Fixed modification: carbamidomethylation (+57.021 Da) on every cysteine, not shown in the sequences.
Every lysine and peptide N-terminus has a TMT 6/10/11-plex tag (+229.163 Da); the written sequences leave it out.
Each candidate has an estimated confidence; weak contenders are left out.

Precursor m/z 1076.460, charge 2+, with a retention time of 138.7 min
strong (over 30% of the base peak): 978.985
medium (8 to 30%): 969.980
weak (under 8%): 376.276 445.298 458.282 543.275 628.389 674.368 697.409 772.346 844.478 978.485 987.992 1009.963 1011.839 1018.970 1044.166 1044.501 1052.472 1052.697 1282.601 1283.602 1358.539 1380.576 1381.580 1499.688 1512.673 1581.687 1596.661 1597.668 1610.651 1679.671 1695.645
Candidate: LDGLS[Phospho]FCYDNDS[Phospho]K 0.90
Elemental formula: C81[13C]8H138N18[15N]2O35P2S; Calculated monoisotopic mass: 2150.9038 Da; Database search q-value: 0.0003; Species: Plasmodium falciparum
Matched peaks: 458.28 [b2], 772.35 [y4], 674.37 [y4-H3PO4], 445.30 [y2-H3PO4], 543.28 [y2], 1282.60 [b9-H3PO4], 376.28 [y1], 697.41 [b5-H3PO4], 844.48 [b6-H3PO4], 1596.66 [y11-H3PO4], 628.39 [b4], 1380.58 [b9]

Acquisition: Origin (species): Plasmodium falciparum 3D7. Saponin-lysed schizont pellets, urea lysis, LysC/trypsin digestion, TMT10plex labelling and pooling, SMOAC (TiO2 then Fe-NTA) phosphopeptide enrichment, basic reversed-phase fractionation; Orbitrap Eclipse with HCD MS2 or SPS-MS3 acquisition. Recorded for this sample: strain: 3D7 DiCre PP7-HA:loxP; material: schizonts (saponin-lysed parasite pellet); medium: RPMI 1640 with Albumax II in human erythrocytes; extract: SMOAC phosphopeptide enrichment, basic reversed-phase fractionation; tmt channels: vehicle (DMSO) vs rapamycin-induced PP7 disruption, 5 each; fraction: fraction 4. Protein cleavage by trypsin. Acquisition: CID on Orbitrap Eclipse.